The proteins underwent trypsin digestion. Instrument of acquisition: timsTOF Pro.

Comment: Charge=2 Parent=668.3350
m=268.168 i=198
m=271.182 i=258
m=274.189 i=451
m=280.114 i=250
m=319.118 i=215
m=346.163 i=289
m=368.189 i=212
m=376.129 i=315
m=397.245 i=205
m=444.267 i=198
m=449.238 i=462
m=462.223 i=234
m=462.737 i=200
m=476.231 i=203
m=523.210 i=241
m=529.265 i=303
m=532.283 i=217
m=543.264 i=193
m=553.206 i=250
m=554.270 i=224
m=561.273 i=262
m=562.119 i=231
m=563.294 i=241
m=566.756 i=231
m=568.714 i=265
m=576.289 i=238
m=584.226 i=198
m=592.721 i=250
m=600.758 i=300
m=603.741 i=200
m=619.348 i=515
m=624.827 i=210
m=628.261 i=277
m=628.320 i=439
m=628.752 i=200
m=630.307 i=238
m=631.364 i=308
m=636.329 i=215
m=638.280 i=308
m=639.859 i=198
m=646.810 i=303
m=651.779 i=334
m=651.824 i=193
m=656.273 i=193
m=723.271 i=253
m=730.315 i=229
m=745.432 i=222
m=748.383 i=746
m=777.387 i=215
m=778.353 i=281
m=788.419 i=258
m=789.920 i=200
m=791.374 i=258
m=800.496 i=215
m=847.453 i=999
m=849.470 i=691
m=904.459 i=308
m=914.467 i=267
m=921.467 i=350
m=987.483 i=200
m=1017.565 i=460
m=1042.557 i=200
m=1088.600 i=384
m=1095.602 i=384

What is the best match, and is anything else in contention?
SC[+57.0215]AGIVEAVGTGSK - confident

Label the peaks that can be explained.
449.238 → y5
619.348 → y7 +AV
748.383 → y8 +E
847.453 → y9 +V
1017.565 → y11 +GI
1088.600 → y12 +A
624.827 → y13^2 +C[+57.0215]
376.129 → b4

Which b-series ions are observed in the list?
b4.

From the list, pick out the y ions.
y5, y7, y8, y9, y11, y12 and y13.

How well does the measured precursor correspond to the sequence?
The calculated m/z comes out at 668.3323, for an error of +4.1 ppm.